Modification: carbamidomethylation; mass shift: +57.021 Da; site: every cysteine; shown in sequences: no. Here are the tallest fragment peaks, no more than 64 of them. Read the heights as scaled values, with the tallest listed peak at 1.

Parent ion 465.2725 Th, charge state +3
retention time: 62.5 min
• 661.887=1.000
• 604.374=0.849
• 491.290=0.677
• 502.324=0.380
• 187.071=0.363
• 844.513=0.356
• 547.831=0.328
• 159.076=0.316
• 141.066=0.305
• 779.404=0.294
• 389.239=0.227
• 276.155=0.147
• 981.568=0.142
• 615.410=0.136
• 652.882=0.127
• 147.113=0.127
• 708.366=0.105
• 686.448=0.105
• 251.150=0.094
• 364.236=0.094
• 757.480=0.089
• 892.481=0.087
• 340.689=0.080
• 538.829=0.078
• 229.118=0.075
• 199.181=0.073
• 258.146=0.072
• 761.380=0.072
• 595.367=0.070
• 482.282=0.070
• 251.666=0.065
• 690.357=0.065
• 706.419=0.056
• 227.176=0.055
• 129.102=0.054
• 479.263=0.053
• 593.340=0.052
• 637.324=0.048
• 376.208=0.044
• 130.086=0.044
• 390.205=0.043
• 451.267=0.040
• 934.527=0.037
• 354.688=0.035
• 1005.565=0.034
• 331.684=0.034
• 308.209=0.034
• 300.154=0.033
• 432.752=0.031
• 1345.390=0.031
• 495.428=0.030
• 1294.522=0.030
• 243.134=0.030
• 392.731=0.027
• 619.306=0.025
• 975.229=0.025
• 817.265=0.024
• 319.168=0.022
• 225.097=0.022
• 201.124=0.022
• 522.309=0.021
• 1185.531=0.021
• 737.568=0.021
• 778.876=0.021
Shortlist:
1. ADLLHSAAILLEK (prob. 99%)
Chemical formula: C63H108N16O19; Calculated monoisotopic mass: 1392.7977 Da; Matched intensity: 88%; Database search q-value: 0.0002; Protein: Pre-mRNA-splicing factor brr2 (brr2, Q9UT24); Residues: 992-1004; Protein's organism: Schizosaccharomyces pombe
Matched peaks:
147.113  y1+
276.155  y2+
389.239  y3+
502.324  y4+
251.666  y4++
615.410  y5+
308.209  y5++
686.448  y6+
757.480  y7+
844.513  y8+
981.568  y9+
491.290  y9++
547.831  y10++
604.374  y11++
661.887  y12++
187.071  b2+
300.154  b3+
637.324  b6+
319.168  b6++
708.366  b7+
354.688  b7++
779.404  b8+
390.205  b8++
892.481  b9+
1005.565  b10+
129.102  y1-H2O+
130.086  y1-NH3+
258.146  y2-H2O+
482.282  y9-H2O++
538.829  y10-H2O++
595.367  y11-H2O++
652.882  y12-H2O++
690.357  b7-H2O+
159.076  a2+
199.181  internal-LL-CO
201.124  internal-DL-CO
225.097  internal-HS
227.176  internal-LL
229.118  internal-DL
243.134  internal-LE
251.150  internal-LH
364.236  internal-LLH
451.267  internal-LLHS
479.263  internal-DLLH

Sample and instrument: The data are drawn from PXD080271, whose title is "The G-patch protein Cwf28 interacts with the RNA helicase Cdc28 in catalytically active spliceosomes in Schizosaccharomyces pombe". The origin of the sample is Schizosaccharomyces pombe. Sample conditions: strain: h- cwf28-TAP::KanMX4; genotype: Cwf28 C-terminally TAP-tagged; material: tandem affinity purification eluate from cells; treatment: bait: Cwf28-TAP; medium: YE + 5S, 32 °C; extract: tandem affinity purification, tryptic digest. Proteins were proteolysed with trypsin. Precursors were fragmented using HCD; instrument: LTQ Orbitrap Elite.